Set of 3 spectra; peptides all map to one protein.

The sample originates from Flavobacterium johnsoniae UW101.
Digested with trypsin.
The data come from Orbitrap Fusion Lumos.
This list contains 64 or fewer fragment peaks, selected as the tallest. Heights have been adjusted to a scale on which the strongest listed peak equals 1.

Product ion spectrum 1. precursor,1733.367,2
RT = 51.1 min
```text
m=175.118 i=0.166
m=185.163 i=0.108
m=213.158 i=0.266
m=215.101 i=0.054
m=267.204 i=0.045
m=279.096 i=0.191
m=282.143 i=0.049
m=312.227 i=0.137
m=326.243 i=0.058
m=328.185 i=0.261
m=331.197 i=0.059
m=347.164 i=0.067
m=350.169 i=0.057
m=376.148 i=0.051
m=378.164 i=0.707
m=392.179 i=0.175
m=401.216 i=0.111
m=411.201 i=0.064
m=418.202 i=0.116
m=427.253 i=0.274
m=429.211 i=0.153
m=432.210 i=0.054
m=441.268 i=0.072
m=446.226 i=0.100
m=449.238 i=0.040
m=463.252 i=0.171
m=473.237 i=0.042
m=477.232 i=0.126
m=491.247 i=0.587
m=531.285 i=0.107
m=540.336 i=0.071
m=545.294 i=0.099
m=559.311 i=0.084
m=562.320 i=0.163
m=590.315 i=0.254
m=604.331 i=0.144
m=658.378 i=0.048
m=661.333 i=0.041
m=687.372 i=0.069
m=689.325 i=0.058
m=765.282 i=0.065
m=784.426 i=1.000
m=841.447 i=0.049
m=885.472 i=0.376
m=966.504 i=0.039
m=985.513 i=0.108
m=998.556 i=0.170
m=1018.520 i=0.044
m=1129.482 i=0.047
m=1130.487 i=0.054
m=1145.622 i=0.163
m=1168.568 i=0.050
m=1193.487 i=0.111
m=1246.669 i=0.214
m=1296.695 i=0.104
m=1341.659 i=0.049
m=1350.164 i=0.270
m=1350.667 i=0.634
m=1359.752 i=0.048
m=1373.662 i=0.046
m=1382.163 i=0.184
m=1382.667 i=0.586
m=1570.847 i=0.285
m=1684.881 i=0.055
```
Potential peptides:
1. YDVLVLPPSFPYGGM[Oxidation]ENPNLTFLTPGVIAGDR (0.99)
Peak identities:
```text
m=175.118 i=0.166 y(1)
m=185.163 i=0.108 int VL-CO
m=213.158 i=0.266 int VL
m=215.101 i=0.054 int DV
m=267.204 i=0.045 n/a
m=279.096 i=0.191 b(2)
m=282.143 i=0.049 int PPS
m=312.227 i=0.137 int VLV
m=326.243 i=0.058 int LVL
m=328.185 i=0.261 int DVL
m=331.197 i=0.059 n/a
m=347.164 i=0.067 y(3)
m=350.169 i=0.057 a(3)
m=376.148 i=0.051 n/a
m=378.164 i=0.707 b(3)
m=392.179 i=0.175 n/a
m=401.216 i=0.111 n/a
m=411.201 i=0.064 n/a
m=418.202 i=0.116 y(4)
m=427.253 i=0.274 int DVLV
m=429.211 i=0.153 int PPSF
m=432.210 i=0.054 n/a
m=441.268 i=0.072 n/a
m=446.226 i=0.100 n/a
m=449.238 i=0.040 n/a
m=463.252 i=0.171 a(4)
m=473.237 i=0.042 b(4)-H2O
m=477.232 i=0.126 n/a
m=491.247 i=0.587 b(4)
m=531.285 i=0.107 y(5)
m=540.336 i=0.071 n/a
m=545.294 i=0.099 n/a
m=559.311 i=0.084 n/a
m=562.320 i=0.163 a(5)
m=590.315 i=0.254 b(5)
m=604.331 i=0.144 n/a
m=658.378 i=0.048 n/a
m=661.333 i=0.041 n/a
m=687.372 i=0.069 y(7)
m=689.325 i=0.058 int PPSFPY
m=765.282 i=0.065 n/a
m=784.426 i=1.000 y(8)
m=841.447 i=0.049 n/a
m=885.472 i=0.376 y(9)
m=966.504 i=0.039 n/a
m=985.513 i=0.108 n/a
m=998.556 i=0.170 y(10)
m=1018.520 i=0.044 n/a
m=1129.482 i=0.047 n/a
m=1130.487 i=0.054 n/a
m=1145.622 i=0.163 y(11)
m=1168.568 i=0.050 n/a
m=1193.487 i=0.111 n/a
m=1246.669 i=0.214 y(12)
m=1296.695 i=0.104 n/a
m=1341.659 i=0.049 n/a
m=1350.164 i=0.270 y(26)-CH4SO(2+)
m=1350.667 i=0.634 y(26)-CH4SO(2+) 13C
m=1359.752 i=0.048 y(13)
m=1373.662 i=0.046 y(26)-NH3(2+)
m=1382.163 i=0.184 y(26)(2+)
m=1382.667 i=0.586 y(26)(2+) 13C
m=1570.847 i=0.285 y(15)
m=1684.881 i=0.055 y(16)
```

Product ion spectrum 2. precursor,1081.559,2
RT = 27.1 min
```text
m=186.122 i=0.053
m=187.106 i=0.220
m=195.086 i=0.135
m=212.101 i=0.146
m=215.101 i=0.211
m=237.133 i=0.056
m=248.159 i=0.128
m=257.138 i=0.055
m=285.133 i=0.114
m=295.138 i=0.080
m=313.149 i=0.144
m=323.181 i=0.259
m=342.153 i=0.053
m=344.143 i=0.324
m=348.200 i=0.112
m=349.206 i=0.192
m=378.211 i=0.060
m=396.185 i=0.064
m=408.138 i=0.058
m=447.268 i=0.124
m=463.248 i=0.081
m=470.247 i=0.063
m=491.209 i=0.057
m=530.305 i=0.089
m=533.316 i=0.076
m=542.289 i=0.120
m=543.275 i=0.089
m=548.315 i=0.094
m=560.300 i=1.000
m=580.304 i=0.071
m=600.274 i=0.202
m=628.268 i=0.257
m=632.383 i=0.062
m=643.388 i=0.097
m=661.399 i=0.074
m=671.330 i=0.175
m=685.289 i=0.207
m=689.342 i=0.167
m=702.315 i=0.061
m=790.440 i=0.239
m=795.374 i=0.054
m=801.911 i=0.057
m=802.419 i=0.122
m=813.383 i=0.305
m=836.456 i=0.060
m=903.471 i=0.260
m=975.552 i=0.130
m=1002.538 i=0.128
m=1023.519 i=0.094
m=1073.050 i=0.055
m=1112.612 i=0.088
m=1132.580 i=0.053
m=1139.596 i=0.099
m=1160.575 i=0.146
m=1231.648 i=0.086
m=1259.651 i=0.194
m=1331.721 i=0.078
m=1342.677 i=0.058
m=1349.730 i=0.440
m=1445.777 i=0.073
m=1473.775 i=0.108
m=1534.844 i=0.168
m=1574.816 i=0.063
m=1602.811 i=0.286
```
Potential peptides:
1. DVEFHGKPLHVTIEPNTTK (0.99)
Peak identities:
```text
m=186.122 i=0.053 int GK
m=187.106 i=0.220 a(2)
m=195.086 i=0.135 int HG
m=212.101 i=0.146 int PN
m=215.101 i=0.211 b(2)
m=237.133 i=0.056 int HV
m=248.159 i=0.128 y(2)
m=257.138 i=0.055 int FH-CO
m=285.133 i=0.114 int FH
m=295.138 i=0.080 int PNT-H2O
m=313.149 i=0.144 int PNT
m=323.181 i=0.259 int HGK
m=342.153 i=0.053 int FHG
m=344.143 i=0.324 b(3)
m=348.200 i=0.112 int PLH
m=349.206 i=0.192 y(3)
m=378.211 i=0.060 n/a
m=396.185 i=0.064 n/a
m=408.138 i=0.058 n/a
m=447.268 i=0.124 int PLHV
m=463.248 i=0.081 y(4)
m=470.247 i=0.063 int FHGK
m=491.209 i=0.057 b(4)
m=530.305 i=0.089 n/a
m=533.316 i=0.076 n/a
m=542.289 i=0.120 y(5)-H2O
m=543.275 i=0.089 y(5)-NH3
m=548.315 i=0.094 int PLHVT
m=560.300 i=1.000 y(5)
m=580.304 i=0.071 n/a
m=600.274 i=0.202 a(5)
m=628.268 i=0.257 b(5)
m=632.383 i=0.062 n/a
m=643.388 i=0.097 n/a
m=661.399 i=0.074 int PLHVTI
m=671.330 i=0.175 y(6)-H2O
m=685.289 i=0.207 b(6)
m=689.342 i=0.167 y(6)
m=702.315 i=0.061 n/a
m=790.440 i=0.239 n/a
m=795.374 i=0.054 b(7)-H2O
m=801.911 i=0.057 b(14)(2+)
m=802.419 i=0.122 y(7)
m=813.383 i=0.305 b(7)
m=836.456 i=0.060 y(15)(2+)
m=903.471 i=0.260 y(8)
m=975.552 i=0.130 n/a
m=1002.538 i=0.128 y(9)
m=1023.519 i=0.094 b(9)
m=1073.050 i=0.055 parent-NH3(2+)
m=1112.612 i=0.088 n/a
m=1132.580 i=0.053 a(10)
m=1139.596 i=0.099 y(10)
m=1160.575 i=0.146 b(10)
m=1231.648 i=0.086 a(11)
m=1259.651 i=0.194 b(11)
m=1331.721 i=0.078 y(12)-H2O
m=1342.677 i=0.058 b(12)-H2O
m=1349.730 i=0.440 y(12)
m=1445.777 i=0.073 a(13)
m=1473.775 i=0.108 b(13)
m=1534.844 i=0.168 y(14)
m=1574.816 i=0.063 a(14)
m=1602.811 i=0.286 b(14)
```

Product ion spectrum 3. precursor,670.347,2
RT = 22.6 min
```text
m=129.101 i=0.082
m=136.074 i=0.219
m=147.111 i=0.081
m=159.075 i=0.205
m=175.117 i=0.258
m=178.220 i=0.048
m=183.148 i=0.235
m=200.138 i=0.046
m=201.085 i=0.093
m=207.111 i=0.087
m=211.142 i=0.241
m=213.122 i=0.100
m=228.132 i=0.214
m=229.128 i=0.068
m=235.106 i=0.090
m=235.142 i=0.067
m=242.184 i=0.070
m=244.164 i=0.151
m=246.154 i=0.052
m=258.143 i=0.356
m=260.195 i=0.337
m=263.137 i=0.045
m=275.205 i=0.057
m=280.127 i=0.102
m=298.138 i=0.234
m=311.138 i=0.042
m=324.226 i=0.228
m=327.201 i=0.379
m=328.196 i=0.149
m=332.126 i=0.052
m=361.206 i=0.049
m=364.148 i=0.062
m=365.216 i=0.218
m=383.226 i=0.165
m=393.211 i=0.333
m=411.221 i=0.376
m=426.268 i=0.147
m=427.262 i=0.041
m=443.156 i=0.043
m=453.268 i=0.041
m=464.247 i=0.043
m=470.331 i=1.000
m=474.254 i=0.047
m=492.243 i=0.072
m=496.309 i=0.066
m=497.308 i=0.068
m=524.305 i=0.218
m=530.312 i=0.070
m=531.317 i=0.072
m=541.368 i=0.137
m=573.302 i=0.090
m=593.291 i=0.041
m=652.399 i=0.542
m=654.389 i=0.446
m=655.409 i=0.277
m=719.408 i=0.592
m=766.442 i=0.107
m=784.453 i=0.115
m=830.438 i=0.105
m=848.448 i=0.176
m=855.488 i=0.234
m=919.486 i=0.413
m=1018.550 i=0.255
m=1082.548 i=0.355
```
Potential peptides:
1. TGVYAEPSM[Oxidation]LKK (0.99)
Peak identities:
```text
m=129.101 i=0.082 y(1)-H2O
m=136.074 i=0.219 imm Y
m=147.111 i=0.081 y(1)
m=159.075 i=0.205 b(2)
m=175.117 i=0.258 n/a
m=178.220 i=0.048 n/a
m=183.148 i=0.235 n/a
m=200.138 i=0.046 n/a
m=201.085 i=0.093 n/a
m=207.111 i=0.087 n/a
m=211.142 i=0.241 n/a
m=213.122 i=0.100 n/a
m=228.132 i=0.214 n/a
m=229.128 i=0.068 n/a
m=235.106 i=0.090 n/a
m=235.142 i=0.067 n/a
m=242.184 i=0.070 n/a
m=244.164 i=0.151 n/a
m=246.154 i=0.052 n/a
m=258.143 i=0.356 b(3)
m=260.195 i=0.337 n/a
m=263.137 i=0.045 n/a
m=275.205 i=0.057 y(2)
m=280.127 i=0.102 int AEP-H2O
m=298.138 i=0.234 int AEP
m=311.138 i=0.042 n/a
m=324.226 i=0.228 n/a
m=327.201 i=0.379 n/a
m=328.196 i=0.149 n/a
m=332.126 i=0.052 int PSM[Oxidation]
m=361.206 i=0.049 n/a
m=364.148 i=0.062 int YAE
m=365.216 i=0.218 n/a
m=383.226 i=0.165 n/a
m=393.211 i=0.333 n/a
m=411.221 i=0.376 n/a
m=426.268 i=0.147 n/a
m=427.262 i=0.041 n/a
m=443.156 i=0.043 n/a
m=453.268 i=0.041 n/a
m=464.247 i=0.043 a(5)
m=470.331 i=1.000 n/a
m=474.254 i=0.047 n/a
m=492.243 i=0.072 b(5)
m=496.309 i=0.066 n/a
m=497.308 i=0.068 n/a
m=524.305 i=0.218 n/a
m=530.312 i=0.070 n/a
m=531.317 i=0.072 n/a
m=541.368 i=0.137 n/a
m=573.302 i=0.090 int PSM[Oxidation]LK
m=593.291 i=0.041 n/a
m=652.399 i=0.542 n/a
m=654.389 i=0.446 n/a
m=655.409 i=0.277 y(6)-CH4SO
m=719.408 i=0.592 y(6)
m=766.442 i=0.107 n/a
m=784.453 i=0.115 y(7)-CH4SO
m=830.438 i=0.105 y(7)-H2O
m=848.448 i=0.176 y(7)
m=855.488 i=0.234 y(8)-CH4SO
m=919.486 i=0.413 y(8)
m=1018.550 i=0.255 y(9)-CH4SO
m=1082.548 i=0.355 y(9)
```

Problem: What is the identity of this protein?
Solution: Aminopeptidase N (Fjoh_1551, A5FJN6).

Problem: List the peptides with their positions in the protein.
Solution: DVEFHGKPLHVTIEPNTTK (103-121), TGVYAEPSMLKK (233-244), YDVLVLPPSFPYGGMENPNLTFLTPGVIAGDR (271-302).

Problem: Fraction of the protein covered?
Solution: They cover 63 of 615 residues (10%).